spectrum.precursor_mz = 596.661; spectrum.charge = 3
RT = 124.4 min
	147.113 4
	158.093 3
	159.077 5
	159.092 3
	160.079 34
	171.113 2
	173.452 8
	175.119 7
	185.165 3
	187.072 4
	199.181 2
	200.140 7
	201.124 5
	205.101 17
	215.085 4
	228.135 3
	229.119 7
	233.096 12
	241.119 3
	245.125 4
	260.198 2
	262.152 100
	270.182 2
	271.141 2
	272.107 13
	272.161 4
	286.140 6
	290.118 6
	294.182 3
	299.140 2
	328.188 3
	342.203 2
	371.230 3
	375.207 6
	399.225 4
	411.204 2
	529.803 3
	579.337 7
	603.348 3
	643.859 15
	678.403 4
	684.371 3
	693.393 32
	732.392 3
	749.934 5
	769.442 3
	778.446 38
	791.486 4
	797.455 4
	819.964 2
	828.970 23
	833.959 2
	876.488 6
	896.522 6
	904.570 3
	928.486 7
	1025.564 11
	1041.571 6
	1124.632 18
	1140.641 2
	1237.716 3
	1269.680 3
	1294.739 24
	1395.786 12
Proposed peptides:
- MTGIVEVIGREILDSR 99%
Elemental formula: C76H134N22O25S | Backbone bonds with an ion: 11 of 15 | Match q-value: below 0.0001 | From protein: Enolase (eno, Q8RI55) | Protein's organism: Fusobacterium nucleatum | Neutral mass: 1786.961 Da | Order taken from the database: I8-R10, I12-D14
Peak assignments: 175.119 = y1, 262.152 = y2, 603.348 = y5, 732.392 = y6, 529.803 = y9(2+), 579.337 = y10(2+), 643.859 = y11(2+), 693.393 = y12(2+), 749.934 = y13(2+), 778.446 = y14(2+), 828.970 = y15(2+), 233.096 = b2, 290.118 = b3, 158.093 = y1-NH3, 245.125 = y2-NH3, 928.486 = y8-NH3, 1041.571 = y9-NH3, 1140.641 = y10-NH3, 1269.680 = y11-NH3, 769.442 = y14-H2O(2+), 819.964 = y15-H2O(2+), 215.085 = b2-H2O, 272.107 = b3-H2O, 205.101 = a2, 159.077 = internal TG, 171.113 = internal GI, 201.124 = internal VE-CO, 229.119 = internal VE, 270.182 = internal GIV, 272.161 = internal TGI, 328.188 = internal VEV, 342.203 = internal IVE, 371.230 = internal TGIV, 399.225 = internal GIVE

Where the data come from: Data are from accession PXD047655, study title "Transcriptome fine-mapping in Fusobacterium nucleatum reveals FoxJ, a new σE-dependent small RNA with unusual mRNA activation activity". The sample material stems from Fusobacterium nucleatum subsp. nucleatum ATCC 23726. The sample: strain: ATCC 23726; material: cells; genome: NZ_CP028109.1. Enzyme used for proteolysis: trypsin. Instrument = Orbitrap Fusion; fragmentation = HCD.